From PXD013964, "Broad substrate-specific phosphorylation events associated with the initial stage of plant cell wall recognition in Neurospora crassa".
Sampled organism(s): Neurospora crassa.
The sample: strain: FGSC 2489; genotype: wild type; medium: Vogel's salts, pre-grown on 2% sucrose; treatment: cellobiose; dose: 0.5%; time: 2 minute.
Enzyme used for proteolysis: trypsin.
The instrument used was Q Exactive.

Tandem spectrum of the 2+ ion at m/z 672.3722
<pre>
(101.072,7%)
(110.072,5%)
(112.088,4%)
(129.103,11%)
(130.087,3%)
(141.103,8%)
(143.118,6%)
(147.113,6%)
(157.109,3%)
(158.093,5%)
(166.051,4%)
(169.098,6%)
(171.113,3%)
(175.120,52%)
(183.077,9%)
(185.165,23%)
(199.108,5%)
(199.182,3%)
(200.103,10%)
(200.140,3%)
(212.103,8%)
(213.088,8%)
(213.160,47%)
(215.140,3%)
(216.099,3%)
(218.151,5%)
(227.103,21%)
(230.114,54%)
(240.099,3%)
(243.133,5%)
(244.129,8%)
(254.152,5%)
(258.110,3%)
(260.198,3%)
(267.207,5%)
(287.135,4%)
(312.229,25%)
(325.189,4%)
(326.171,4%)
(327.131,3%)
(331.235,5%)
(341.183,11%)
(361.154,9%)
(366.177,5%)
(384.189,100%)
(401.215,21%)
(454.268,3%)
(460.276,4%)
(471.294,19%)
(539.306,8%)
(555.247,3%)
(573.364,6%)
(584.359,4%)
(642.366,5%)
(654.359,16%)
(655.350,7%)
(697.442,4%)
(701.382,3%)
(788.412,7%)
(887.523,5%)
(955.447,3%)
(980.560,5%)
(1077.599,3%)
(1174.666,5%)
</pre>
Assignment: VLETLSTEPNIK
Estimated probability: 99%
Modifications: none | Monoisotopic mass: 1342.7344 Da | Precursor error: -3.4 ppm | Share of listed intensity explained: 19% | Bond coverage: 6 of 11 | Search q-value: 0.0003 | From protein: histidinol-phosphate transaminase (NCU06360, Q7S9U6) | Species: Neurospora crassa | Neutral mass: 1342.730 Da | Residues the ladder does not order: V1-L2, E3-L5, T7-E8, P9-N10
Peak annotations:
129.103 y1-H2O
130.087 y1-NH3
147.113 y1
185.165 a2
213.160 b2
260.198 y2
454.268 y4-NH3
471.294 y4
701.382 y6
788.412 y7